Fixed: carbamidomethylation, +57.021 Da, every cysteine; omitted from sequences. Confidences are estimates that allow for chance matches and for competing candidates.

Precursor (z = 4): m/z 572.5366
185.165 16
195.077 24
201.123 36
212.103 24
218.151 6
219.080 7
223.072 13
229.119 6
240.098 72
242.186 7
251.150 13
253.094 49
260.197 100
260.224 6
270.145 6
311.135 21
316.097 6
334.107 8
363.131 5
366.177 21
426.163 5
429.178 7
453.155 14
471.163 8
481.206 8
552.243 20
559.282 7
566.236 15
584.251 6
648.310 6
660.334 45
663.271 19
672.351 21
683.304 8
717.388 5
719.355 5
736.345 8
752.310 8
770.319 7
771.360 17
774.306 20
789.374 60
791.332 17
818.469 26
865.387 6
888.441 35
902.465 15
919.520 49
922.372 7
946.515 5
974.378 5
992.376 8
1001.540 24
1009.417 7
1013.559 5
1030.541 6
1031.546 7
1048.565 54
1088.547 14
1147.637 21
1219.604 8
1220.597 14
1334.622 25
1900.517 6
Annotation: 240.098 = b2-H2O, 242.186 = y2-H2O, 260.197 = y2, 311.135 = b3-H2O, 316.097 = internal DMS-H2O, 334.107 = internal DMS, 366.177 = internal DIH, 426.163 = b4-H2O, 471.163 = internal HDMS, 481.206 = internal DIHD, 791.332 = b7-H2O, 818.469 = y7, 919.520 = y8, 922.372 = b8-H2O, 1031.546 = y9-NH3, 1048.565 = y9, 1147.637 = y10
Matches:
1. EQADIHDMSLVETSLRSDIK, 90%
Formula: C95H159N27O36S; Calculated mass: 2286.1162 Da; Mass error: +0.5 ppm; Bond coverage: 5 of 19; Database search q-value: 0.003; Protein: Uncharacterized protein (LMXM_34_3720, E9B6Q0); Protein's organism: Leishmania mexicana; Precursor neutral mass: 2286.117 Da

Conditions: The sample derives from Leishmania mexicana MHOM/GT/2001/U1103. Sample details: strain: MHOM/GT/2001/U1103 Cas9 T7; material: flagellar skeletons (axonemes) of promastigotes; genotype: parental (Cas9 T7); extract: detergent- and salt-insoluble flagellar skeleton fraction. The peptides result from digestion with trypsin. The fragmentation method was HCD, and the measurements were made on Q Exactive.